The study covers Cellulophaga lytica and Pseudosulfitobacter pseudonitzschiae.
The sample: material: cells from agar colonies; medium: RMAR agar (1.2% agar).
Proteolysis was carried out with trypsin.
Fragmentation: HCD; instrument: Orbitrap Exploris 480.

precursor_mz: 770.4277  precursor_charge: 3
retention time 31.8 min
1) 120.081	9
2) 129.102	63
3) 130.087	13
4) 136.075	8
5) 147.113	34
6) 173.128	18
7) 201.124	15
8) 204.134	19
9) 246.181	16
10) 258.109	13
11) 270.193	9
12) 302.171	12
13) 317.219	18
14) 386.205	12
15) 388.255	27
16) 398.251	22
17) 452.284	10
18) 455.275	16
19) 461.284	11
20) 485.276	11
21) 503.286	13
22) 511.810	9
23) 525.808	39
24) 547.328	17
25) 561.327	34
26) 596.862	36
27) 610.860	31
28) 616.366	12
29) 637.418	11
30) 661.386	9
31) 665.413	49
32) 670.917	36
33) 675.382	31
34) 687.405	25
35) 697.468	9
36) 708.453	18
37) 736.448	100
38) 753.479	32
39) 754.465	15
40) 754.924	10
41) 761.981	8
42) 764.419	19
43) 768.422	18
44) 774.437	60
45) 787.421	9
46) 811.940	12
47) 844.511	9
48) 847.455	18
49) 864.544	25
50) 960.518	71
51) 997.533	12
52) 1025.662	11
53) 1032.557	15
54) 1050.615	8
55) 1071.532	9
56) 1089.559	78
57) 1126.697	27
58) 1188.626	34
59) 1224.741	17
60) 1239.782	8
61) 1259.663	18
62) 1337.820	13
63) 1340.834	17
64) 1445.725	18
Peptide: RLQGPLAKGEAVEWSALDAAVK (0.99)
Mods: none | Elemental formula: C103H169N29O31 | Bond coverage: 19 of 21 | Source protein: 4Fe-4S ferredoxin iron-sulfur binding domain-containing protein (Celly_1857, F0RCI3) | Protein's organism: Cellulophaga lytica | Neutral mass: 2308.261 Da | Residues the ladder does not order: R1-L2, P5-L6
Peak annotations:
mz,ion
147.113,y1
246.181,y2
317.219,y3
388.255,y4
503.286,y5
616.366,y6
687.405,y7
774.437,y8
960.518,y9
1089.559,y10
1188.626,y11
1259.663,y12
1445.725,y14
787.421,y15(2+)
270.193,b2
398.251,b3
455.275,b4
665.413,b6
736.448,b7
864.544,b8
461.284,b9(2+)
1050.615,b10
525.808,b10(2+)
561.327,b11(2+)
610.860,b12(2+)
675.382,b13(2+)
768.422,b14(2+)
811.940,b15(2+)
847.455,b16(2+)
1032.557,b20(2+)
129.102,y1-H2O
130.087,y1-NH3
485.276,y5-H2O
452.284,b9-H2O(2+)
637.418,a6
708.453,a7
764.419,precursor-H2O(3+)
258.109,int. GEA
386.205,int. AKGE